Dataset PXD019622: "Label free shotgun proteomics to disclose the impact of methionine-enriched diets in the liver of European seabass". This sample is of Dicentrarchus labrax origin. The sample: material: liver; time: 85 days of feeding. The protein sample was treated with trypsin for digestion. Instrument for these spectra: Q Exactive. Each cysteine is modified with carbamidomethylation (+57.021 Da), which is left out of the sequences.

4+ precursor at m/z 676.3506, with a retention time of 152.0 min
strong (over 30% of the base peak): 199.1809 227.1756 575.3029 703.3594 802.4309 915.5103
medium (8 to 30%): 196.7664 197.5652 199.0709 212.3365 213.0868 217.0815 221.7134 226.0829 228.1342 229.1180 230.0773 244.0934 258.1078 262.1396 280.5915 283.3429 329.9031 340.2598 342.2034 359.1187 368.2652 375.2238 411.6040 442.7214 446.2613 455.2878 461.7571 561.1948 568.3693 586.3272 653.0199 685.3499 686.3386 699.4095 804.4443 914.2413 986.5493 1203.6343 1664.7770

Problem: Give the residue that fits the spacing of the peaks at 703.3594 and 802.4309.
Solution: Gap of 99.0715 observed, consistent with residue mass 99.0684 for valine (V).

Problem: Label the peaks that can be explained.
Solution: 262.1396 = y2 +DK; 375.2238 = y3 +L; 446.2613 = y4 +A; 575.3029 = y5 +E; 703.3594 = y6 +Q; 802.4309 = y7 +V; 915.5103 = y8 +I; 986.5493 = y9 +A; 227.1756 = b2 +IL; 340.2598 = b3 +L; 568.3693 = b5 +LD; 699.4095 = b6 +M; 685.3499 = y6-H2O; 686.3386 = y6-NH3; 199.1809 = a2; 199.0709 = internal ES-H2O; 217.0815 = internal ES; 226.0829 = internal NE-H2O; 228.1342 = internal VQ; 229.1180 = internal LD; 230.0773 = internal DN; 244.0934 = internal NE; 258.1078 = internal QE; 342.2034 = internal LLD; 359.1187 = internal DNE; 455.2878 = internal LLLD

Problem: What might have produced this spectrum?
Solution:
#1 ILLLDMATSALDNESEAIVQEALDK - 99%

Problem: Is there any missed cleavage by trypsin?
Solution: No site was missed.

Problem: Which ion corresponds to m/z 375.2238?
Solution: m/z 375.2238 is identified as y3, representing the last 3 residues (LDK), charge 1+.

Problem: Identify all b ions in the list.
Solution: b2, b3, b5 and b6.

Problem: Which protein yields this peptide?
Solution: Bile salt export pump (LOC127378842, A0A8C4HBF1), residues 612 to 636.